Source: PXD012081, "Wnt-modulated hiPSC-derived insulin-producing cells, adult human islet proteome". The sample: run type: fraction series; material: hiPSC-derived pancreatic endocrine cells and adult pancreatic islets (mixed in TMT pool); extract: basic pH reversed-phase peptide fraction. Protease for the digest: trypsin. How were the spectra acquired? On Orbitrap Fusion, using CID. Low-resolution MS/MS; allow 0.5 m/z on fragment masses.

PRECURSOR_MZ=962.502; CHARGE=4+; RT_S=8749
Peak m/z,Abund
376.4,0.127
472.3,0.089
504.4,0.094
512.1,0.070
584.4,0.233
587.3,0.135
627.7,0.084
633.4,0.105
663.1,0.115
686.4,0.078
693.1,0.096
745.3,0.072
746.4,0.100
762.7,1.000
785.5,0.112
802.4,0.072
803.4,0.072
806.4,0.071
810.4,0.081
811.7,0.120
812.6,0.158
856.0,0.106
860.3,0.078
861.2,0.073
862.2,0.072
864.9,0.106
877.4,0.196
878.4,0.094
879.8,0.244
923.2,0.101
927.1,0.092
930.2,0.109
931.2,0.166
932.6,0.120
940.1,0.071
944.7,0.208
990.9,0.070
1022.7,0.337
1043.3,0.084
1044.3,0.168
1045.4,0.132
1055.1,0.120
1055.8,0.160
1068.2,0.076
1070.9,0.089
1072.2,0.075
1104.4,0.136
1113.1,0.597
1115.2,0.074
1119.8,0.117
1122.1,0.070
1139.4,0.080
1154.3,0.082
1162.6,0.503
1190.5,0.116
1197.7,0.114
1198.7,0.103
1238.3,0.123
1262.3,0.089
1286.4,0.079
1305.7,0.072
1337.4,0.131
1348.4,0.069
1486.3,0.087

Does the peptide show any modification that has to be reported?
Yes (a TMT 6/10/11-plex tag on the N-terminus and a TMT 6/10/11-plex tag on K31).

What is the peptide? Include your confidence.
  [TMT6plex]-ALGIPELVSQSQAVDPEQFSSQDSNIMLEQK[TMT6plex] (high)

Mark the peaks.
762.7 [b13^2], 1113.1 [y17^2], 1162.6 [y18^2], 1022.7 [b8], 584.4 [b4], 877.4 [y5], 1055.8 [y16^2], 376.4 [y1], 633.4 [y3], 746.4 [y4], 878.4 [y5 M+1], 504.4 [y2], 1262.3 [y20^2 or b22-H2O^2], 810.4 [b6], 1305.7 [y21^2]